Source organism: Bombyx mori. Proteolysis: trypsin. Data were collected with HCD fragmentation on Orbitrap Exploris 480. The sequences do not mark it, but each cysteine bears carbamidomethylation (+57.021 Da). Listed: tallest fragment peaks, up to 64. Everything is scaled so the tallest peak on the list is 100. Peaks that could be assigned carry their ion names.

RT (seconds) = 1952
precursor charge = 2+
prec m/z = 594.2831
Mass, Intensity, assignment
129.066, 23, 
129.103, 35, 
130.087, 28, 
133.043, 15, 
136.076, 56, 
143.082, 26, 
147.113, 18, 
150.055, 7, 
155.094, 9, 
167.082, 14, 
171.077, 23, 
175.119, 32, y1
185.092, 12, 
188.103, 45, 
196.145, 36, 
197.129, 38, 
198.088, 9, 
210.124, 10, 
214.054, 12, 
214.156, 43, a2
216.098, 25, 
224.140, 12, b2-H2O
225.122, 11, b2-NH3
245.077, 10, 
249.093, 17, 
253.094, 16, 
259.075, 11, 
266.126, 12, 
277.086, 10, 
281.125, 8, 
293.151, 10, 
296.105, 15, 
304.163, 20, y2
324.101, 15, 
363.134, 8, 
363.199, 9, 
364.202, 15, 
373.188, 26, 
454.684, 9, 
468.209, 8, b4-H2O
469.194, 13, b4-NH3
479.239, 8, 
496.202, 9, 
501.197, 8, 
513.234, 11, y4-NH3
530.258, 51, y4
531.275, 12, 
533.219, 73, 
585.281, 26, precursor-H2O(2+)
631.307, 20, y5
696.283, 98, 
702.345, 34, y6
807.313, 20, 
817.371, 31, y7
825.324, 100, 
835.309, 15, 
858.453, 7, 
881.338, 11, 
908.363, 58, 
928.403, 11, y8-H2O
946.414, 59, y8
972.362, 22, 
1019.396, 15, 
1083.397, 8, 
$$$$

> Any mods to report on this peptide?
The answer is no.

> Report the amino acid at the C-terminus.
It is arginine (R).

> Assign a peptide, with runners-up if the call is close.
QIEDATPEER
Estimated probability: 99%

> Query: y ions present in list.
y1, y2, y4, y5, y6, y7 and y8.

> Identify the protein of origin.
Titin-like protein (Bmtitin1, Q8T102), residues 512 to 521.